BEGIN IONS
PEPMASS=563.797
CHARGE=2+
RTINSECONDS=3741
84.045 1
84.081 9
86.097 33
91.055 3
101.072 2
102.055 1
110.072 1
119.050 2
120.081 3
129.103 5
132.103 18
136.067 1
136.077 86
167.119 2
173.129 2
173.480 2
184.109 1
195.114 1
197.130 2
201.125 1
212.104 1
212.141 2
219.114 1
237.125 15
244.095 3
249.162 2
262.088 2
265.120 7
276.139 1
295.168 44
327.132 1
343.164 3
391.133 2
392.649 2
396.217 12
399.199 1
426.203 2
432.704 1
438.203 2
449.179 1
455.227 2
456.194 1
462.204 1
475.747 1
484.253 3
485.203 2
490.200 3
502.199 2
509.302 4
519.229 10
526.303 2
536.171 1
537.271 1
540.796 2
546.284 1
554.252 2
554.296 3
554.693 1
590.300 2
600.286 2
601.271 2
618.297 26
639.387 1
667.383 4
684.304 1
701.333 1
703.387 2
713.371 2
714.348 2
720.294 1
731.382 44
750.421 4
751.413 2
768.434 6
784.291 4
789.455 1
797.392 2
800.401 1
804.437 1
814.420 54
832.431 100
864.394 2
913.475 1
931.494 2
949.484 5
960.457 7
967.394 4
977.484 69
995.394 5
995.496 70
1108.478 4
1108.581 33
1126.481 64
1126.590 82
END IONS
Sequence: KM(+15.99)NEVLTYI - 0.99
Formula: C50H83N11O16S; Intensity explained: 78%; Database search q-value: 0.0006; Protein's organism: Homo sapiens; Observed mass: 1125.579 Da; Residues whose order the peaks leave open: K1-M2, N3-E4
Peak assignments: 84.045 imm. E-H2O, 84.081 imm. K-NH3, 86.097 imm. L/I, 102.055 imm. E, 132.103 y1, 136.077 imm. Y, 212.141 b2-CH4SO, 237.125 int TY-CO, 244.095 int NE, 262.088 int M(+15.99)N, 265.120 int TY, 276.139 b2, 295.168 y2, 343.164 int NEV, 391.133 int M(+15.99)NE, 396.217 y3, 455.227 b4-CH4SO, 490.200 int M(+15.99)NEV, 502.199 b4-NH3, 509.302 y4, 519.229 b4, 554.296 b5-CH4SO, 590.300 a5, 600.286 b5-H2O, 601.271 b5-NH3, 618.297 b5, 667.383 b6-CH4SO, 703.387 a6, 713.371 b6-H2O, 731.382 b6, 768.434 b7-CH4SO, 804.437 a7, 814.420 b7-H2O, 832.431 b7, 931.494 b8-CH4SO, 977.484 b8-H2O, 995.496 b8, 1126.590 precursor

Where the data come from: The specimen is from Homo sapiens. Experimental condition: run type: fraction series; strain: SK-N-MC expressing HLA-A*02:01; material: cells; health: Ewing sarcoma; treatment: untreated; extract: HLA class I peptides (bb7.2 immunoprecipitation); fraction: 6. The samples were not digested with a protease. Instrument = Orbitrap Fusion.